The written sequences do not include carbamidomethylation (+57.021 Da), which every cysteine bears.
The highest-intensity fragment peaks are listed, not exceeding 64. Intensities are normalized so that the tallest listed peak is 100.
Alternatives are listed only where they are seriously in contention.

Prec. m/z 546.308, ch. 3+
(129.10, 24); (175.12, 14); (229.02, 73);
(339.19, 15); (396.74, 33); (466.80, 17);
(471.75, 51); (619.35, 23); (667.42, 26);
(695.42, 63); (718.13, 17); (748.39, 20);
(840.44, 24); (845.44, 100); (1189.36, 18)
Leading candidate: KRPLEAPPEAGSTKR, good
Calculated mass: 1635.9057 Da; Matched intensity: 64%; Cleavages seen: 5 of 14; Measured neutral mass: 1635.902 Da; Residues whose order the peaks leave open: K1-A6, A10-K14
Interpreted peaks: y1 at 175.12 | y6 at 619.35 | y7 at 748.39 | y8 at 845.44 | y9^2 at 471.75 | b6 at 695.42 | b7^2 at 396.74 | a6 at 667.42

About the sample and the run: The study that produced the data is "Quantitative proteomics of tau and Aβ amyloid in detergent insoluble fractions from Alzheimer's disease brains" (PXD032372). Source species: Homo sapiens. The sample: material: frontal cortex; clinical group: Alzheimer's disease. The protease here was trypsin. The mass spectrometer used was Orbitrap Eclipse, with HCD as the fragmentation method.